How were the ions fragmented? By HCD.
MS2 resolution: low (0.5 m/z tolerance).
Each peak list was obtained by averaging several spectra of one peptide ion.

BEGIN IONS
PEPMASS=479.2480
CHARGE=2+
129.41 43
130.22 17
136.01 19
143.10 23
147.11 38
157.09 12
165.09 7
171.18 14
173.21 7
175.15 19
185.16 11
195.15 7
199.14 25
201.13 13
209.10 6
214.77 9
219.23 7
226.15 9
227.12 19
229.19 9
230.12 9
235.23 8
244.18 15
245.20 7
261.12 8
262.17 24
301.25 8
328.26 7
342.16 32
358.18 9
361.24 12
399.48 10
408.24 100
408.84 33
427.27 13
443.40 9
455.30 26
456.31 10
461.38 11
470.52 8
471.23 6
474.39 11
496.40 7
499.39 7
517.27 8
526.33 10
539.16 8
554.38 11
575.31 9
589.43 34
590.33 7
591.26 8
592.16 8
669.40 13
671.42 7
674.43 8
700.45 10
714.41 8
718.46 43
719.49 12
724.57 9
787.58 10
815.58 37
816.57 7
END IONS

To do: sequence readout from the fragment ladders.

Precursor at m/z 479.2480 and 2+, hence neutral mass 956.481 Da.

The y ladder begins at 19.018 (water plus a proton) and is read from the C-terminus:
y1 147.11: +128.09 = K/Q
y2 262.17: +115.06 = D
y3 361.24: +99.07 = V
y4 474.39: +113.15 = L/I
y5 589.43: +115.04 = D
y6 718.46: +129.03 = E
y7 815.58: +97.12 = P
From the last y ion to the whole peptide (MH+): 141.91 = a gap consistent with A + A

From these steps alone: [141.91 Da]PEDLVD(K/Q). I and L are not distinguished.

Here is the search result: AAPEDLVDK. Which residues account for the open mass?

141.91: AA, 142.074 by calculation
Total: 956.481 Da calculated, 956.481 Da from the precursor.

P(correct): 0.99
Fragment annotation:
* 143.10 = b2
* 147.11 = y1
* 244.18 = y2-H2O
* 262.17 = y2
* 361.24 = y3
* 408.24 = y7++
* 474.39 = y4
* 589.43 = y5
* 590.33 = y5 13C
* 718.46 = y6
* 719.49 = y6 13C
* 815.58 = y7
* 816.57 = y7 13C